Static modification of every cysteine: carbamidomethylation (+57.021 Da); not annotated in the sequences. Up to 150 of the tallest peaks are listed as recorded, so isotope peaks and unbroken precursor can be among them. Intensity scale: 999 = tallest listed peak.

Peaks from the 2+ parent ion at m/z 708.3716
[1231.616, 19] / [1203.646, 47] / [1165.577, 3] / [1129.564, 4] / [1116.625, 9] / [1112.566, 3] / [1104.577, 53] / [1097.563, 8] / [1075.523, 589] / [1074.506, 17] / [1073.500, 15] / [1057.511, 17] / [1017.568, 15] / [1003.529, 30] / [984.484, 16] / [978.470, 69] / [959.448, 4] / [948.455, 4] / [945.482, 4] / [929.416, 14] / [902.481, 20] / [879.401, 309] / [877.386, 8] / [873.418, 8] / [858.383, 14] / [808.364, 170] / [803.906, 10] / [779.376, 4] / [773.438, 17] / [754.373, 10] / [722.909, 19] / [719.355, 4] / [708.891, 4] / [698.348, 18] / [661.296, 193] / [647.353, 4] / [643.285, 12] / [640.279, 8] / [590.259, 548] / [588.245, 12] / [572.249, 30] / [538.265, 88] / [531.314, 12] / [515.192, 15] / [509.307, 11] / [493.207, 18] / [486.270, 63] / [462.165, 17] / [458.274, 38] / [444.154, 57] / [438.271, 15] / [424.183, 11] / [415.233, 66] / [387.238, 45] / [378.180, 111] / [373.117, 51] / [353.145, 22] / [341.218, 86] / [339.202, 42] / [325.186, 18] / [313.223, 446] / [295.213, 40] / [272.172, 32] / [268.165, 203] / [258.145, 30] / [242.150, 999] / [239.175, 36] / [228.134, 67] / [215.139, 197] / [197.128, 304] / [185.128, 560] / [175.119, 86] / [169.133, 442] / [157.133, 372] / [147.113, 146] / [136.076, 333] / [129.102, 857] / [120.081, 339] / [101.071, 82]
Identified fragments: 147.113 y1, 378.180 y3, 493.207 y4, 590.259 y5, 661.296 y6, 808.364 y7, 879.401 y8, 978.470 y9, 1075.523 y10, 538.265 y10(2+), 1231.616 y12, 185.128 b2, 242.150 b3, 341.218 b4, 438.271 b5, 129.102 y1-H2O, 572.249 y5-H2O, 643.285 y6-H2O, 1057.511 y10-H2O, 157.133 a2, 313.223 a4, 169.133 internal VP-CO, 197.128 internal VP, 268.165 internal PVA, 373.117 internal PDC, 415.233 internal PVAF, 444.154 internal APDC, 486.270 internal PVAFA, 120.081 imm F
Putative peptide: ALGVPVAFAPDCAK (prob. 0.99)
Modifications: only the fixed ones | Elemental formula: C64H102N16O18S | Precursor error: +0.5 ppm | Intensity explained: 82% | Bonds covered: 11 of 13 | Neutral mass: 1414.729 Da

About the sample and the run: Digestion of the proteins employed trypsin. Instrument | Q Exactive HF.